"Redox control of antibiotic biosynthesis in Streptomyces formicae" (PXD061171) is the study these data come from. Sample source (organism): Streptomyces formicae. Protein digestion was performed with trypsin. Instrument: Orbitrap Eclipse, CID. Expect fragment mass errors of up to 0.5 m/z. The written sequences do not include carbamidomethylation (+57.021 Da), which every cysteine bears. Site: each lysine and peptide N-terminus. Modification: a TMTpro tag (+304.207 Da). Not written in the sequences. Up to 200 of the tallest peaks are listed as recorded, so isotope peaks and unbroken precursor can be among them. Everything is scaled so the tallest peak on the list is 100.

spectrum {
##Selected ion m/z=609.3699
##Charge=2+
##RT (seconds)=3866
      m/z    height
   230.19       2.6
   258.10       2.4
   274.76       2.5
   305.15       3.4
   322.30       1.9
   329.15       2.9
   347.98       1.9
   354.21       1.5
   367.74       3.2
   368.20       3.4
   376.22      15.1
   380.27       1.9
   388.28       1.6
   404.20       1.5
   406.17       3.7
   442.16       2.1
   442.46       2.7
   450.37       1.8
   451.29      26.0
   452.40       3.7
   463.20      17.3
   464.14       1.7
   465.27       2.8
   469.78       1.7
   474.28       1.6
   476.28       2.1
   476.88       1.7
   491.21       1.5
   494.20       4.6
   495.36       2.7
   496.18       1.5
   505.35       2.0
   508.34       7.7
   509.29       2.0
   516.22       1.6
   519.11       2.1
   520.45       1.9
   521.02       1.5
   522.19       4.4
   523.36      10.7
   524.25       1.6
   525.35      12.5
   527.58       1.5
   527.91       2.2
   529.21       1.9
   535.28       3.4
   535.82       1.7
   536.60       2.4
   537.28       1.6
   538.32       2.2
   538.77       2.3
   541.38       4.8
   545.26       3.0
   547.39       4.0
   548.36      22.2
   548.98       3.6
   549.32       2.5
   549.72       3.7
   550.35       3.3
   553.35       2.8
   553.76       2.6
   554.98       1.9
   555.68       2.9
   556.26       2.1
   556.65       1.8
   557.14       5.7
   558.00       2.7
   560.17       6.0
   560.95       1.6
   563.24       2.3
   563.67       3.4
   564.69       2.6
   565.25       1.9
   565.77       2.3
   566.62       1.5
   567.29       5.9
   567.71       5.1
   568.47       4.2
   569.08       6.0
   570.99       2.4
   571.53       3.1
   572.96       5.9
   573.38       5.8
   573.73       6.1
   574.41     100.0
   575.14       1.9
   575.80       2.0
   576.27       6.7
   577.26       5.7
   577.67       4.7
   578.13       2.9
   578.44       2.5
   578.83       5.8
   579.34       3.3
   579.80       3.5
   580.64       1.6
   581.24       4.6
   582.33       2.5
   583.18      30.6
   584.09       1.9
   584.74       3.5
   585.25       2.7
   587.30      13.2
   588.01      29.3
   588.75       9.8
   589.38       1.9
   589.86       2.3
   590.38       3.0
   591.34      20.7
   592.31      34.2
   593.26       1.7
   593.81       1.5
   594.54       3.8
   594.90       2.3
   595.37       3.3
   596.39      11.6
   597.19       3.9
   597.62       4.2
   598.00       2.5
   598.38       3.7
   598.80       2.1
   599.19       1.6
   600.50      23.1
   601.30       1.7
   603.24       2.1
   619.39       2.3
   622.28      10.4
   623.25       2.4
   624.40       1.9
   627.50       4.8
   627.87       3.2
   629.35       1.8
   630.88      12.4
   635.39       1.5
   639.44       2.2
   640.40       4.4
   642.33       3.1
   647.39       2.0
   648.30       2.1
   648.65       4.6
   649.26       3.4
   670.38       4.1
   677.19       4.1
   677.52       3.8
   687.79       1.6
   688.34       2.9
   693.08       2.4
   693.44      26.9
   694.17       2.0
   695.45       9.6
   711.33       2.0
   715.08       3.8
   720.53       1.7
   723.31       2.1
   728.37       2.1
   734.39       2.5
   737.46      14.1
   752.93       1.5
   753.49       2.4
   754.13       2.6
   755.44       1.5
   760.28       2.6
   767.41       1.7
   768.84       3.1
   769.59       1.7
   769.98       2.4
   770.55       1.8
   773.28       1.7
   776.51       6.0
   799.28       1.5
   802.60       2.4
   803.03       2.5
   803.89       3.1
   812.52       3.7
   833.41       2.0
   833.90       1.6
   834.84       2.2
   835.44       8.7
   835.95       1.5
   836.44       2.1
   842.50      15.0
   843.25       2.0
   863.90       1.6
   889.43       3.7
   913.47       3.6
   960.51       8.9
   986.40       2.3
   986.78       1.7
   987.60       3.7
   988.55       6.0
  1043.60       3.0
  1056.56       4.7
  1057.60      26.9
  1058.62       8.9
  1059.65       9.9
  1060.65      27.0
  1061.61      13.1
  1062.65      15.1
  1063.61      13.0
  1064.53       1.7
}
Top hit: AFVAPPVGR
Certainty: good
Elemental formula: C51[13C]7H93N13[15N]2O13
Monoisotopic mass: 1216.7253 Da
Matched intensity: 14%
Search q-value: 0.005
Protein: Uncharacterized protein (KY5_3378c, A0A291QA49)
Position in protein: 96-104
Organism: Streptomyces formicae
Fragment annotation: 525.35 (y5+), 596.39 (y6+), 695.45 (y7+), 842.50 (y8+), 376.22 (b1+), 523.36 (b2+), 622.28 (b3+), 693.44 (b4+), 1043.60 (b8+), 505.35 (b2-H2O+), 600.50 (p-H2O++), 524.25 (b2+ iso1), 597.19 (y6+ iso1), 623.25 (b3+ iso1)